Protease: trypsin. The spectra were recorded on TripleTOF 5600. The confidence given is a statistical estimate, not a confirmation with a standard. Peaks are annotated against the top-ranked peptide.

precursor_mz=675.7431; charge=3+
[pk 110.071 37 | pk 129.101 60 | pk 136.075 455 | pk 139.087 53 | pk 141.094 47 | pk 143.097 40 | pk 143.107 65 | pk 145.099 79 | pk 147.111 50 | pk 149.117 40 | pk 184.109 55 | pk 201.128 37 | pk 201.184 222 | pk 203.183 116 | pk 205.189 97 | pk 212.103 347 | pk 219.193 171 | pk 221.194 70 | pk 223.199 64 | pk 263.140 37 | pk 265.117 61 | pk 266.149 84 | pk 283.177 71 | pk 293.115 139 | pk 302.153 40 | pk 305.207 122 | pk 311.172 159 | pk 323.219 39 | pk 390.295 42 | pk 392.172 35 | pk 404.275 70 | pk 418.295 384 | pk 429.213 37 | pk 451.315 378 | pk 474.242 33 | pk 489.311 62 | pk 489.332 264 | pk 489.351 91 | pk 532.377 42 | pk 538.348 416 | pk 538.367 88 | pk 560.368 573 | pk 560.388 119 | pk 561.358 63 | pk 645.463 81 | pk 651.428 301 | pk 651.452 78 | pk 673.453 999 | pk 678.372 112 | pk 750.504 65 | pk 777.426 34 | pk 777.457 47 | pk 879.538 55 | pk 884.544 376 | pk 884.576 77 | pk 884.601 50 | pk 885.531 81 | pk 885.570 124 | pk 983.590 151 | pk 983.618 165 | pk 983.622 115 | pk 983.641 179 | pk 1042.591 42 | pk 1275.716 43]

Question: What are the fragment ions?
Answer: y1 at 451.315, y2 at 538.348, y3 at 651.428, y4 at 750.504, y5 at 879.538, y6 at 1042.591, b1 at 418.295, b2 at 489.332, b3 at 560.368, b4 at 673.453, b6 at 884.544, b7 at 983.618, b9 at 1275.716, a1 at 390.295, a3 at 532.377, internal PN at 212.103, internal VY at 263.140, internal PNV at 311.172, Imm-Y at 136.075

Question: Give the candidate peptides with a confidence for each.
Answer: [+304.2054]-LAALPNVYEVISK[+304.2054] (0.99)

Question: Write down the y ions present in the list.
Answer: y1, y2, y3, y4, y5 and y6.

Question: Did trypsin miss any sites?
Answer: Count: 0.